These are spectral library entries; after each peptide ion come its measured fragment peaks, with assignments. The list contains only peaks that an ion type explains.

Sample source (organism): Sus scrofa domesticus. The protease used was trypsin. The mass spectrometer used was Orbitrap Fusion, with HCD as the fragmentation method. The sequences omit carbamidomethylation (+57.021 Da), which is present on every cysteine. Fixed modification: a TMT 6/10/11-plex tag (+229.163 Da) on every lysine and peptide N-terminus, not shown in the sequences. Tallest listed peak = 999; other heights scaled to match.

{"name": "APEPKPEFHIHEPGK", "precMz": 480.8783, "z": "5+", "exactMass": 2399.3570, "peak_mz": [102.055, 110.071, 120.081, 199.107, 223.155, 227.102, 230.170, 249.098, 251.150, 257.140, 265.679, 267.109, 273.212, 285.135, 301.207, 376.276, 414.177, 433.297, 455.318, 491.310, 499.307, 511.230, 527.303, 530.350, 604.358, 624.313, 641.383, 659.392, 677.891, 681.413, 746.422, 796.452], "int": [45, 451, 50, 53, 57, 59, 999, 34, 50, 30, 80, 40, 111, 42, 567, 150, 50, 288, 62, 152, 87, 61, 260, 377, 94, 27, 52, 75, 53, 34, 60, 53], "label": ["imm(E)", "imm(H)", "imm(F)", "int(PE-CO)", "int(HI-CO)", "int(PE)", "whole tag", "int(HE-H2O)", "int(HI)", "int(FH-CO)", "y3^2+", "int(HE)", "a1", "int(FH)", "b1", "y1", "int(EFH)", "y2", "int(PK)", "b5^2+", "a3", "int(PEFH)", "b3", "y3", "b7^2+", "int(PEFHI)", "y4-H2O", "y4", "b8^2+", "int(PEPK)", "b9^2+", "y5"]}
Match probability: 99%

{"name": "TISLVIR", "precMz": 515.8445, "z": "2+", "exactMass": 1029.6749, "peak_mz": [158.092, 175.119, 230.170, 271.176, 303.223, 331.218, 444.302, 500.354, 506.838, 513.324, 531.334, 587.387, 616.423, 626.407, 644.418, 700.471, 715.490, 743.486], "int": [166, 999, 938, 205, 102, 153, 123, 58, 68, 143, 560, 132, 163, 181, 818, 175, 60, 632], "label": ["y1-NH3", "y1", "whole tag", "y2-NH3", "a1", "b1", "b2", "y4", "p-H2O^2+", "b3-H2O", "b3", "y5", "a4", "b4-H2O", "b4", "y6", "a5", "b5"]}
Match probability: 99%

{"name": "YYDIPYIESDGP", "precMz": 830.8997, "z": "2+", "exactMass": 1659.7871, "peak_mz": [102.055, 116.071, 136.076, 173.092, 230.170, 270.108, 365.239, 393.234, 671.323, 784.407, 990.486, 1044.521], "int": [76, 265, 159, 330, 999, 103, 62, 90, 848, 531, 116, 192], "label": ["imm(E)", "y1", "imm(Y)", "y2", "whole tag", "y3-H2O", "a1", "b1", "b3", "b4", "y9", "b6"]}
Match probability: 99%

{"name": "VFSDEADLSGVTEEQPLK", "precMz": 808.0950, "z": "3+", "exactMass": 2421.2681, "peak_mz": [102.055, 120.081, 183.112, 183.149, 201.123, 203.102, 211.143, 213.087, 230.170, 231.097, 240.097, 241.081, 258.108, 259.092, 293.710, 301.243, 329.238, 345.176, 360.140, 376.275, 476.306, 489.359, 563.338, 586.411, 678.365, 697.444, 714.468, 843.512, 878.445, 972.557, 993.470, 1073.600, 1106.555, 1193.584, 1232.603, 1250.609], "int": [45, 59, 36, 68, 39, 65, 39, 65, 289, 165, 88, 78, 64, 38, 110, 60, 117, 36, 60, 549, 66, 230, 42, 999, 200, 190, 54, 112, 140, 58, 858, 106, 113, 67, 60, 85], "label": ["imm(E)", "imm(F)", "int(LS-H2O)", "int(PL-CO)", "int(LS)", "int(TE-CO)", "int(PL)", "int(TE-H2O)", "whole tag", "int(TE)", "int(EQ-H2O)", "int(EE-H2O)", "int(EQ)", "int(EE)", "y3^2+", "a1", "b1", "int(SGVT)", "int(TEE)", "y1", "b2", "y2", "b3", "y3", "b4", "y4-NH3", "y4", "y5", "b6", "y6", "b7", "y7", "b8", "b9", "b10-H2O", "b10"]}
Match probability: 99%

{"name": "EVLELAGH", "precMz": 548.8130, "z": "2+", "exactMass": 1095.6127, "peak_mz": [102.055, 110.071, 156.077, 195.087, 213.098, 230.170, 284.135, 331.218, 359.213, 397.219, 430.286, 458.281, 543.371, 571.365, 672.412, 700.407, 785.498, 813.492, 884.528, 941.549], "int": [48, 652, 907, 141, 444, 479, 113, 61, 261, 29, 91, 354, 37, 319, 142, 999, 59, 359, 185, 116], "label": ["imm(E)", "imm(H)", "y1", "y2-H2O", "y2", "whole tag", "y3", "a1", "b1", "y4", "a2", "b2", "a3", "b3", "a4", "b4", "a5", "b5", "b6", "b7"]}
Match probability: 99%